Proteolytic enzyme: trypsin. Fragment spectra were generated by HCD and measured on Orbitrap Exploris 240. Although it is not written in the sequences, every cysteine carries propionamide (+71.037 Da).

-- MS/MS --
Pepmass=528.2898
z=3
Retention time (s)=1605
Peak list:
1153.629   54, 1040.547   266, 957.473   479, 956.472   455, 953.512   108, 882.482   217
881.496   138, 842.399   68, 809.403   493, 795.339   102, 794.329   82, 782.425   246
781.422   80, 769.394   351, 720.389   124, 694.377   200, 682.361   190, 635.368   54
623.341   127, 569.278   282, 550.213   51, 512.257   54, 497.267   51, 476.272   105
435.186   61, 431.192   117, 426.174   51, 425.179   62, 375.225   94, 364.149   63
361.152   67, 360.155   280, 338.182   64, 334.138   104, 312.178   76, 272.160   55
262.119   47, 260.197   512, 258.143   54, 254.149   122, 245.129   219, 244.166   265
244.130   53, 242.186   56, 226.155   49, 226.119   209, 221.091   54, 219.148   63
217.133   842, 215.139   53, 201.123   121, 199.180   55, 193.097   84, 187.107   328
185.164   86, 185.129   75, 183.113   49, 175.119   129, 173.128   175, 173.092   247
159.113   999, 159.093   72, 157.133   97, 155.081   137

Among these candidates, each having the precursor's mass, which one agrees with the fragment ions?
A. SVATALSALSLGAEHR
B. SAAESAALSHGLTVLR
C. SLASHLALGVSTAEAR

SVATALSALSLGAEHR, listed as A. Count the b and y ions that match: 12 for A, 1 for B and 3 for C.

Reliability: almost certain
What each peak is:
159.113,a2
175.119,y1
187.107,b2
226.119,internal ATA-H2O
244.130,internal ATA
254.149,internal VAT-H2O
258.143,b3
272.160,internal VAT
312.178,y2
512.257,y4
569.278,y5
682.361,y6
769.394,y7
882.482,y8
953.512,y9
1040.547,y10
1153.629,y11